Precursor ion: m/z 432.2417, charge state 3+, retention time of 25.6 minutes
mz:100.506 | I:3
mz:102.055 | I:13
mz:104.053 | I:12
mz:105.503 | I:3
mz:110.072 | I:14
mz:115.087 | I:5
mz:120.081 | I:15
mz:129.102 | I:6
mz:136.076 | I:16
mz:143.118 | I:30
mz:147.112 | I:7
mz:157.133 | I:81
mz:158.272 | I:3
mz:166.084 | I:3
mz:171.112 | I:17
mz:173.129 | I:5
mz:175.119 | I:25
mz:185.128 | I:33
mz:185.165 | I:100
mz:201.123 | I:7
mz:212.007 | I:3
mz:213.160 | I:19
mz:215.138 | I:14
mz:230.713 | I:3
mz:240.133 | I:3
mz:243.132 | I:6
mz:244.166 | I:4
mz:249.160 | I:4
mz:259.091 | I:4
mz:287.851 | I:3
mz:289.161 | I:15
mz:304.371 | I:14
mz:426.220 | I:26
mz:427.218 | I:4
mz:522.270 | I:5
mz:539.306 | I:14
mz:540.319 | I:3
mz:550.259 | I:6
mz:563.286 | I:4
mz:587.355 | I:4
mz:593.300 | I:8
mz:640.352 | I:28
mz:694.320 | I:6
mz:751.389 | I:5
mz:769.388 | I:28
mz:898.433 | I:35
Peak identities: 175.12 y1 | 289.16 y2 | 426.22 y3 | 539.31 y4 | 640.35 y5 | 769.39 y6 | 898.43 y7 | 213.16 b2 | 751.39 y6-18 | 185.17 a2 | 143.12 int VA-28 | 157.13 int AL-28 | 171.11 int VA | 185.13 int AL | 215.14 int TL | 243.13 int LE | 259.09 int EE | 102.06 immonium E | 110.07 immonium H
Possible identities: {"LVALEETLHNR": "99%"}
Elemental formula: C56H95N17O18
Intensity explained: 76%
Bonds covered: 8 of 10
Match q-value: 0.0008
Source protein: Clp R domain-containing protein (PCOR1329_LOCUS69694, A0ABN9WV57)
Protein positions: 592-602

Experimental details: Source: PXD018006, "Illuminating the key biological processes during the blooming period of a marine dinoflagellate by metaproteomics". Sample organism: Prorocentrum donghaiense. Conditions of this sample: material: cells (field phytoplankton); setting: coastal sea, dinoflagellate bloom area; extract: tryptic peptides, high-pH reversed-phase fraction. The peptides come from proteins digested with trypsin. The measurements used Q Exactive HF as the mass spectrometer and HCD for fragmentation.